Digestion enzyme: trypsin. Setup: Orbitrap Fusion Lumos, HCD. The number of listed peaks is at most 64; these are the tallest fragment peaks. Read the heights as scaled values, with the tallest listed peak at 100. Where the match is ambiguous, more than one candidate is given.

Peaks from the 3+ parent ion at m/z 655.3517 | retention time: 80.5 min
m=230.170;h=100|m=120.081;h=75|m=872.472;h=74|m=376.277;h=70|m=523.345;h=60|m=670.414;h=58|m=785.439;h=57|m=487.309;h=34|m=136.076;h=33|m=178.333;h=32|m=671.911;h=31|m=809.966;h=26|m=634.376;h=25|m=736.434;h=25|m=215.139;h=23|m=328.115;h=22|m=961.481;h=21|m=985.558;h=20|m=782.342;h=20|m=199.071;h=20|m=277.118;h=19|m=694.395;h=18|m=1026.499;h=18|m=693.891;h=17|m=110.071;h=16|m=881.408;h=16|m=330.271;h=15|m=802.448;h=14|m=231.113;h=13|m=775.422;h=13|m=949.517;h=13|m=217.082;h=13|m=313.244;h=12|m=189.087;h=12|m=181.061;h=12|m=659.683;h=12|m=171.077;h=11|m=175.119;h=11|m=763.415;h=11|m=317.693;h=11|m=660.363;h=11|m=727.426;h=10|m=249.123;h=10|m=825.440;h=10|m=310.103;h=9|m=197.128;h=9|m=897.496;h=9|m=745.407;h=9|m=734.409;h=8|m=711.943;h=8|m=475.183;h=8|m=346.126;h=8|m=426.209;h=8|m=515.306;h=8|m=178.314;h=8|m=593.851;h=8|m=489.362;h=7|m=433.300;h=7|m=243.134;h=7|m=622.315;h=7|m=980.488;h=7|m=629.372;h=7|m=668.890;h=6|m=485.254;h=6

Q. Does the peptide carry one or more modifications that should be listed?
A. Yes. On the peptide: a TMT 6/10/11-plex tag on K6 and a TMT 6/10/11-plex tag on K12.

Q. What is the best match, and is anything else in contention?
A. ESEFEK(+229.16)LSDFFK(+229.16)
Confidence in the match: 0.99
Other possibilities: nothing close

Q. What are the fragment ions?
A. 376.277 (y1), 523.345 (y2), 670.414 (y3), 785.439 (y4), 872.472 (y5), 985.558 (y6), 671.911 (y7^2), 736.434 (y8^2), 809.966 (y9^2), 217.082 (b2), 346.126 (b3), 727.426 (y8-H2O^2), 199.071 (b2-H2O), 328.115 (b3-H2O), 475.183 (b4-H2O), 961.481 (b6-H2O), 189.087 (a2), 249.123 (EF-CO internal), 277.118 (EF internal), 487.309 (EK(+229.16) internal), 634.376 (FEK(+229.16) internal), 763.415 (EFEK(+229.16) internal), 120.081 (imm(F)), 230.170 (whole tag)

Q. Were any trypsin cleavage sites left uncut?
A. The sequence shows 1: after K6.

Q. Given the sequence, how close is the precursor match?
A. The calculated m/z equals 655.3521; accordingly, the error equals -0.6 ppm.